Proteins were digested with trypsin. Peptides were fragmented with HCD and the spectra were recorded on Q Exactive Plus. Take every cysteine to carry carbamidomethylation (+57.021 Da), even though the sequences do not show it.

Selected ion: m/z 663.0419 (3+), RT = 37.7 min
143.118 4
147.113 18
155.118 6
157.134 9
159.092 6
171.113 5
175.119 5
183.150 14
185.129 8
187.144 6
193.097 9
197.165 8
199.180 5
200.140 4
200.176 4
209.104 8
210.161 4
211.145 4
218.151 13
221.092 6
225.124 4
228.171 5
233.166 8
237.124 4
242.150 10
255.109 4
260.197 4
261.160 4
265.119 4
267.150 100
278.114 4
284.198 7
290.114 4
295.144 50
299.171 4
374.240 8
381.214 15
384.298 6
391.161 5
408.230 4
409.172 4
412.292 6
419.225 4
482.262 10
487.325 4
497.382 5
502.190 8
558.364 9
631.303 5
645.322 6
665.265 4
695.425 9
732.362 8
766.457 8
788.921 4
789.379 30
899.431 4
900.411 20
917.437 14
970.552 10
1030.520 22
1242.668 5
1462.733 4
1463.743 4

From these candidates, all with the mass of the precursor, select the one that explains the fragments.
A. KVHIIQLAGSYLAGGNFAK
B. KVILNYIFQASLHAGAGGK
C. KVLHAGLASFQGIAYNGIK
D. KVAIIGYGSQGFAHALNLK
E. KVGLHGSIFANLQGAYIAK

D

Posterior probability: 0.99
Peak identities:
m/z 147.11: y_1
m/z 970.55: y_9
m/z 558.36: y_5
m/z 695.43: y_6
m/z 766.46: y_7
m/z 374.24: y_3
m/z 384.30: a_4
m/z 412.29: b_4
m/z 228.17: b_2
m/z 1242.67: y_12
m/z 200.18: a_2
m/z 487.33: y_4
m/z 210.16: b_2-H2O
m/z 260.20: y_2
m/z 1463.74: y_14 M+1
m/z 1462.73: y_14
m/z 211.15: b_2-NH3